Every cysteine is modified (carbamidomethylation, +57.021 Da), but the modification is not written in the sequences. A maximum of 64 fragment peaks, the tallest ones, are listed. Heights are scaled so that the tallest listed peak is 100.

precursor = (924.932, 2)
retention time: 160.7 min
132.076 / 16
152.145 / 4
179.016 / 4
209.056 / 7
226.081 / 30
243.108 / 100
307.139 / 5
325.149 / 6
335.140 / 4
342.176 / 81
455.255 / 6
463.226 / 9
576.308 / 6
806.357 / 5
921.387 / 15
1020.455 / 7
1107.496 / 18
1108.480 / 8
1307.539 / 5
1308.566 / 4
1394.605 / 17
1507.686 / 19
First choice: NQVLSAESVDDDISSNR, 0.99
Mods: none
Molecular formula: C73H121N23O33
Calculated monoisotopic mass: 1847.8497 Da
Explained intensity: 85%
Cleavages seen: 9 of 16
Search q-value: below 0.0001
What each peak is: b2-NH3 at 226.081, b2 at 243.108, b3-NH3 at 325.149, b3 at 342.176, b4 at 455.255, y4 at 463.226, y5 at 576.308, y7 at 806.357, y8 at 921.387, y9 at 1020.455, y10 at 1107.496, y13 at 1394.605, y14 at 1507.686

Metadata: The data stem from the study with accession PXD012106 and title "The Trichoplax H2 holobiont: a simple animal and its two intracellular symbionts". organism=Trichoplax sp. H2. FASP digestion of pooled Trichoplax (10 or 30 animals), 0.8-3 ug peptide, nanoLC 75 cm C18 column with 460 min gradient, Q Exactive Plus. Recorded for this sample: material: whole animals. Protein cleavage by trypsin. Precursors were fragmented using HCD.